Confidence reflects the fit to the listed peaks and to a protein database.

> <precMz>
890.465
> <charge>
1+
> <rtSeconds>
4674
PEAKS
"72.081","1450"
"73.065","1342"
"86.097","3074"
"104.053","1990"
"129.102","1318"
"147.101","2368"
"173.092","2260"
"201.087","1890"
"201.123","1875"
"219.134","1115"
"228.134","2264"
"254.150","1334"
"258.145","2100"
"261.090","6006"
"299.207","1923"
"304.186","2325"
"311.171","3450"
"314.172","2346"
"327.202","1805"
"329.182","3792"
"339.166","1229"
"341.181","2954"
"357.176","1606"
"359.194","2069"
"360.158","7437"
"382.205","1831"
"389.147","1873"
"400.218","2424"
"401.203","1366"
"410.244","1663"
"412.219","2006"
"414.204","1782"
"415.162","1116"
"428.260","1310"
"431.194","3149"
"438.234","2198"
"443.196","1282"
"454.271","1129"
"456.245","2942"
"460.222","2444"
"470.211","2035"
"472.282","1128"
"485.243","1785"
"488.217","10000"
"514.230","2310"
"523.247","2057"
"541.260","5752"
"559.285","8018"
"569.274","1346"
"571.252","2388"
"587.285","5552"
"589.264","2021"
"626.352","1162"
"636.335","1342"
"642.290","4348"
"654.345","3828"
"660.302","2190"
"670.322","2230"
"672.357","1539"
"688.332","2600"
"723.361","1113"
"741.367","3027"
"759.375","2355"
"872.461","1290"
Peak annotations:
304.186: y3 +TAL
261.090: b2 +ME
360.158: b3 +V
431.194: b4 +A
488.217: b5 +G
587.285: b6 +V
688.332: b7 +T
759.375: b8 +A
470.211: b5-H2O
569.274: b6-H2O
670.322: b7-H2O
460.222: a5
872.461: precursor-H2O
228.134: int VAG
258.145: int GVT
327.202: int VAGV
329.182: int AGVT
357.176: int EVAG
72.081: imm. V
86.097: imm. L/I
104.053: imm. M
Call: MEVAGVTAL 0.99
Mods: none | Protein match: 26S proteasome non-ATPase regulatory subunit 2 (PSMD2, Q13200) | Residues: 512-520 | Precursor neutral mass: 889.458 Da | Order taken from the database: M1-E2

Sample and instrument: Sample source (organism): Homo sapiens. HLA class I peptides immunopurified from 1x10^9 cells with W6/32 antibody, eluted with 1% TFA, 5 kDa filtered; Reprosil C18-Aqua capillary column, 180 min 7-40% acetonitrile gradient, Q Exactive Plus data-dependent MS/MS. Sample details: strain: HMy2.C1R transfected with HLA-B*40:02; material: B lymphoblastoid cells; extract: HLA class I-bound peptides (W6/32 immunoaffinity, acid elution). Which protease was used? None; the peptides were measured undigested. Peptide fragmentation: HCD.